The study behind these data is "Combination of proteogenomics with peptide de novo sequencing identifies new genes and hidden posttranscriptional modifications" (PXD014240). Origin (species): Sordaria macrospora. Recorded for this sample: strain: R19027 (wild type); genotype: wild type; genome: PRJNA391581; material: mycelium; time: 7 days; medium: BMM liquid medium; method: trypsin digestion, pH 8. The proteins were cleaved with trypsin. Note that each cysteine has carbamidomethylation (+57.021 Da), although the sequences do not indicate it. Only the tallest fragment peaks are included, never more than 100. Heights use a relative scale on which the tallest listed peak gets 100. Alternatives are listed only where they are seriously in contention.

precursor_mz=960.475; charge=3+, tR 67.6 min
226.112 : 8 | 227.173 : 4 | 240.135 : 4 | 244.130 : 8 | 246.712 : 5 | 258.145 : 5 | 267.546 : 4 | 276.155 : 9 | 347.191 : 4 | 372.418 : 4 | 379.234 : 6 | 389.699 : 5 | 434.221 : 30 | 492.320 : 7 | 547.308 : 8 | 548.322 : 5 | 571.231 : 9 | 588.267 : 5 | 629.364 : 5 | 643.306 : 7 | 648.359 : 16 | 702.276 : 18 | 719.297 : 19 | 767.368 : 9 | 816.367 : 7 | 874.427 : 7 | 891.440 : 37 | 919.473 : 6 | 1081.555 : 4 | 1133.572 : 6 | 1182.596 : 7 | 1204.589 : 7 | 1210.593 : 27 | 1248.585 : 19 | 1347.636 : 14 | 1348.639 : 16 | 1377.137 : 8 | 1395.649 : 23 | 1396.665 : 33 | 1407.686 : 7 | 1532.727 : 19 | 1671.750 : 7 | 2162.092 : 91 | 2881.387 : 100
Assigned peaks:
| m/z | ion |
|---|---|
| 276.16 | y2 +EK |
| 347.19 | y3 +A |
| 434.22 | y4 +S |
| 547.31 | y5 +L |
| 648.36 | y6 +T |
| 891.44 | y8 +GW |
| 1133.57 | y10 +EI |
| 1532.73 | y13 +HFD |
| 244.13 | b2 +KD |
| 588.27 | b5 +TEN |
| 719.30 | b6 +M |
| 816.37 | b7 +P |
| 1210.59 | b11 |
| 258.15 | y2-H2O |
| 874.43 | y8-NH3 |
| 571.23 | b5-NH3 |
| 702.28 | b6-NH3 |
| 379.23 | PPAL internal |
Proposed sequence: KDTENMPPALLHHFDEIGWTLSAEK (confidence 0.99)
Chemical formula: C129H195N33O40S
Calculated monoisotopic mass: 2878.3960 Da
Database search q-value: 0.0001
From protein: Metallo-beta-lactamase domain-containing protein (SMACR_07719, A0A8S8ZB48)
Residues: 72-96
Measured neutral mass: 2878.403 Da
Residues whose order the peaks leave open: K1-D2, T3-N5, P8-L11, H13-D15, E16-I17, G18-W19, E24-K25